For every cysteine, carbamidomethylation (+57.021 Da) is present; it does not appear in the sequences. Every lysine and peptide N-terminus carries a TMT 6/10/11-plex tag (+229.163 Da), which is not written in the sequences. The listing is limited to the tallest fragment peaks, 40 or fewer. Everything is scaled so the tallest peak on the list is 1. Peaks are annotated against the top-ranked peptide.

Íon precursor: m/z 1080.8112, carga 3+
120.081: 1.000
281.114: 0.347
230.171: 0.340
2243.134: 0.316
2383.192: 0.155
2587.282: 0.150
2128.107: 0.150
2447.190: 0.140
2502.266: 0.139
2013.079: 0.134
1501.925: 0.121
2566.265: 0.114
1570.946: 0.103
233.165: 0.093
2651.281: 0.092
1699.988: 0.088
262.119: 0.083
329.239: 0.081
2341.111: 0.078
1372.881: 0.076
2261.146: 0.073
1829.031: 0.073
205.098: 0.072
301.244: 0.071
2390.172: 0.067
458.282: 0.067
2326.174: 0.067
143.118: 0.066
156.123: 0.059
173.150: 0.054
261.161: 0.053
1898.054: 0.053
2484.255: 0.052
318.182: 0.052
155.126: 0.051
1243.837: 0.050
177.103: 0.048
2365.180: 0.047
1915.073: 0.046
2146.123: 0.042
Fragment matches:
y2 281.114
b1 329.239
b2 458.282
b5 1243.837
b6 1372.881
b7 1501.925
b8-H3PO4 1570.946
b9-H3PO4 1699.988
b10-H3PO4 1829.031
b14-H3PO4 2341.111
a1 301.244
internal GF-CO 177.103
internal GF 205.098
internal LF-CO 233.165
internal LF 261.161
internal GFG 262.119
internal FGL 318.182
F immonium 120.081
whole tag 230.171
Best hit: VEAKKEES(ph)EES(ph)DDDM(ox)GFGLFD [almost certain]
PTMs: phosphorylation on S8, phosphorylation on S11 and oxidation on M15
Chemical formula: C124[13C]12H211N26[15N]3O55P2S
Calculated monoisotopic mass: 3239.4115 Da
Precursor mass error: +0.1 ppm
Share of listed intensity explained: 58%
Bond coverage: 6 of 20
Protein's organism: Homo sapiens
Precursor neutral mass: 3239.412 Da

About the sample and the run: The sample is from Homo sapiens. Proteins were subjected to digestion with trypsin. Instrument | Q Exactive HF-X. The peak lists were processed by MaxQuant, which moves fragments of known charge to their 1+ m/z.